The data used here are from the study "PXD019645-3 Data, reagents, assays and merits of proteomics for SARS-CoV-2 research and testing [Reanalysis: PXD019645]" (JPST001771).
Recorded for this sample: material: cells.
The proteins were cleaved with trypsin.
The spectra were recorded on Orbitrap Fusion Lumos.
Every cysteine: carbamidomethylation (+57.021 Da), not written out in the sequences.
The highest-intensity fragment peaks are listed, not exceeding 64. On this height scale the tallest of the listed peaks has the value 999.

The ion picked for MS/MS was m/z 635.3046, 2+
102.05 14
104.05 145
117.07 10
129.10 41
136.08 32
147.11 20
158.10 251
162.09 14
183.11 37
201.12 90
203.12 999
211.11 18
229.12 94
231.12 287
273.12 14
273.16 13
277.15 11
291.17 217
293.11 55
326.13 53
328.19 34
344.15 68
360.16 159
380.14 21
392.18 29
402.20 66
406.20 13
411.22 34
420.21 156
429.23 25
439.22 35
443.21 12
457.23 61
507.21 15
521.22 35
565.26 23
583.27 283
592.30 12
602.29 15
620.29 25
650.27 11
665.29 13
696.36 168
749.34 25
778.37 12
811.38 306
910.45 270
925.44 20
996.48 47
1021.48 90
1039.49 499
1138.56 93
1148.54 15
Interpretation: MVEVDIYESGK - firm
Precursor error: -1.0 ppm; Intensity explained: 88%; Backbone bonds with an ion: 9 of 10; Observed mass: 1268.595 Da
What each peak is:
102.05	E immonium
104.05	M immonium
129.10	y1-H2O
136.08	Y immonium
147.11	y1
201.12	internal VE-CO
203.12	a2
211.11	internal VE-H2O
229.12	internal VE
231.12	b2
273.16	y3-H2O
277.15	internal IY
291.17	y3
293.11	internal YE
326.13	internal EVD-H2O
328.19	internal VEV
344.15	internal EVD
360.16	b3
380.14	internal YES
392.18	internal DIY
402.20	y4-H2O
406.20	y7^2+
420.21	y4
443.21	internal VEVD
457.23	internal EVDI
521.22	internal DIYE
565.26	y5-H2O
583.27	y5
696.36	y6
811.38	y7
910.45	y8
1021.48	y9-H2O
1039.49	y9
1138.56	y10